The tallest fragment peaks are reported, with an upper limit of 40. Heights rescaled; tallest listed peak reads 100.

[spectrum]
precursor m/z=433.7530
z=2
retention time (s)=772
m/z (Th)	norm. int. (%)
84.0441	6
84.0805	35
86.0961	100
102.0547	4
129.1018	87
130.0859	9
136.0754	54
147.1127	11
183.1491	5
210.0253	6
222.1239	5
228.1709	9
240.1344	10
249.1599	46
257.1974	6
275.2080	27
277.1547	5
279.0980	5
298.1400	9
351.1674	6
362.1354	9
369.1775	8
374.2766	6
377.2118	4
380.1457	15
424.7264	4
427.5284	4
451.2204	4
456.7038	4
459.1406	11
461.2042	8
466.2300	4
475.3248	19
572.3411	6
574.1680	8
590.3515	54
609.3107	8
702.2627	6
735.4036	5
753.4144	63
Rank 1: IYDTVKK
Estimated confidence: 99%
Elemental formula: C40H67N9O12 | Monoisotopic mass: 865.4909 Da | Precursor mass error: +0.6 ppm | Explained intensity: 83% | Backbone bonds with an ion: 6 of 6 | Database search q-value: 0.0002 | Source protein: Uroporphyrinogen decarboxylase (KIW84_053866, A0A9D4WWA2) | Protein positions: 344-350 | Taxon: Pisum sativum | Measured neutral mass: 865.491 Da | Stretches of unproven order: none
Peak annotations: {"147.1127": "y1", "275.2080": "y2", "374.2766": "y3", "475.3248": "y4", "590.3515": "y5", "753.4144": "y6", "377.2118": "y6 2+", "277.1547": "b2", "129.1018": "y1-H2O", "130.0859": "y1-NH3", "257.1974": "y2-H2O", "572.3411": "y5-H2O", "735.4036": "y6-H2O", "249.1599": "a2", "228.1709": "internal-VK", "279.0980": "internal-YD", "362.1354": "internal-YDT-H2O", "380.1457": "internal-YDT", "84.0805": "imm. K-NH3", "86.0961": "imm. L/I", "136.0754": "imm. Y"}

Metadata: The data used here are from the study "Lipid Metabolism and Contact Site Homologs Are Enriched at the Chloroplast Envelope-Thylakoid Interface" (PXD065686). The sample originates from Lathyrus oleraceus. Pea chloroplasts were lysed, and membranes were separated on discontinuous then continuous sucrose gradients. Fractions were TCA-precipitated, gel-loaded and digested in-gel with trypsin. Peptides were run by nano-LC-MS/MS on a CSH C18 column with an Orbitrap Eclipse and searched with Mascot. Sample conditions: material: chloroplast membrane fraction; extract: sucrose gradient membrane fraction, in-gel tryptic digest. Proteolysis was carried out with trypsin. The instrument was Orbitrap Eclipse.